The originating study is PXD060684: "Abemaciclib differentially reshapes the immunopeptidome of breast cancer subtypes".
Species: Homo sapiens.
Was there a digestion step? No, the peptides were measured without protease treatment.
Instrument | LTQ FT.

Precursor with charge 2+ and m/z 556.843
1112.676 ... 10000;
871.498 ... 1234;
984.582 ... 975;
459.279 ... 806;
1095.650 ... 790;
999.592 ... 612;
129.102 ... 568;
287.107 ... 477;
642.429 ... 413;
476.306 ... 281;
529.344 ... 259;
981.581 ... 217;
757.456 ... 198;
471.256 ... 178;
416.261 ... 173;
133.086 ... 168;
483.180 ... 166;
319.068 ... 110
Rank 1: KLNDLIQRL
Estimated probability: 0.99
Modified residues: none | Formula: C49H89N15O14 | Intensity explained: 77% | Protein: Coatomer subunit alpha (COPA, P53621)
Fragment matches:
mz,ion
416.261,y3
529.344,y4
642.429,y5
757.456,y6
871.498,y7
984.582,y8
471.256,b4
981.581,b8
1112.676,precursor